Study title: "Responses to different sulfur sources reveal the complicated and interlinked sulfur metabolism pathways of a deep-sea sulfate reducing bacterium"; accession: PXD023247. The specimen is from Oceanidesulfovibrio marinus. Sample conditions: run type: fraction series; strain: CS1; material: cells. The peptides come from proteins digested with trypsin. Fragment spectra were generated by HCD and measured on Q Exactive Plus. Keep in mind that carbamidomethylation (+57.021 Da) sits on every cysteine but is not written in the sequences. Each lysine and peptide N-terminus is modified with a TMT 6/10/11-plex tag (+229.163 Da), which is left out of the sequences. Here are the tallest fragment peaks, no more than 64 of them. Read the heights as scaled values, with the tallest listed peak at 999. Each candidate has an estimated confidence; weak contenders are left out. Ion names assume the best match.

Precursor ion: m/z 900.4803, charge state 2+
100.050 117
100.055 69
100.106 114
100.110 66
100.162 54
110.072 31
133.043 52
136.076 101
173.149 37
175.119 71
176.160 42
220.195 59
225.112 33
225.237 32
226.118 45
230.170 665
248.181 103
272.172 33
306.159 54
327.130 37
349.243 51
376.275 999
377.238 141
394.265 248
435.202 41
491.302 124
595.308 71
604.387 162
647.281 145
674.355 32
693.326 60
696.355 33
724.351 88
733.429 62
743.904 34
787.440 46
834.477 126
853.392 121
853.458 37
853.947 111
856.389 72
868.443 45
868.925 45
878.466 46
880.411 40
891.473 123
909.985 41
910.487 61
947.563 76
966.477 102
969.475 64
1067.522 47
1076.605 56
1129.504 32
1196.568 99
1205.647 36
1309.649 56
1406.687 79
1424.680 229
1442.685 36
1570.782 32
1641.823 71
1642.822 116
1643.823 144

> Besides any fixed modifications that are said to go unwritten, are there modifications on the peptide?
The answer is yes: dioxidation on W2.

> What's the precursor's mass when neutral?
Taking the proton mass 1.00728 off the m/z and then multiplying by 2 gives 1798.946 Da.

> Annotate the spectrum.
m/z 230.170: cleaved tag
m/z 349.243: a1
m/z 376.275: y1
m/z 377.238: b1
m/z 491.302: y2
m/z 595.308: b2
m/z 604.387: y3
m/z 696.355: a3
m/z 724.351: b3
m/z 733.429: y4
m/z 834.477: y5
m/z 853.392: b4
m/z 891.473: p-H2O++
m/z 947.563: y6
m/z 966.477: b5
m/z 1067.522: b6
m/z 1076.605: y7
m/z 1196.568: b7
m/z 1205.647: y8
m/z 1309.649: b8
m/z 1424.680: b9

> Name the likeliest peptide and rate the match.
FW(+31.99)EEITELDK
Assignment confidence: 0.90

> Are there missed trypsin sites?
Missed sites: 0.

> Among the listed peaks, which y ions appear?
y1, y2, y3, y4, y5, y6, y7 and y8.